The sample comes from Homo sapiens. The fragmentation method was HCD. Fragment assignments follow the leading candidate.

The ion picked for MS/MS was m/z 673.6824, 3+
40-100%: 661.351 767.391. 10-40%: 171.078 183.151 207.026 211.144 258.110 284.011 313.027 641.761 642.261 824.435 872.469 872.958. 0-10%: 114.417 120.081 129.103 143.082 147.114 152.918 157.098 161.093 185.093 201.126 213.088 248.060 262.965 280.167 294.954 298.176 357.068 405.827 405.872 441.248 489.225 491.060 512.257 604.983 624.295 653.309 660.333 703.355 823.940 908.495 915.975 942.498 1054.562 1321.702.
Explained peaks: 147.114 [y1] | 908.495 [y7] | 1321.702 [y12] | 661.351 [y12++] | 767.391 [y14++] | 823.940 [y15++] | 872.469 [y16++] | 915.975 [y17++] | 129.103 [y1-H2O] | 171.078 [b2-H2O] | 258.110 [b3-H2O] | 161.093 [a2] | 157.098 [SP-CO internal] | 183.151 [PL-CO internal] | 185.093 [SP internal] | 211.144 [PL internal] | 213.088 [PD internal] | 280.167 [SPL-H2O internal] | 298.176 [SPL internal]
First choice: STSPLPDPASASPLHREEK
Conf.: highly likely, 90%
PTMs: none | Calculated mass: 2018.0069 Da | Mass error: +9.1 ppm | Explained intensity: 56% | Bond coverage: 7 of 18 | From protein: Down syndrome critical region protein 4 (DSCR4, P56555) | Residues: 28-46 | Protein's organism: Homo sapiens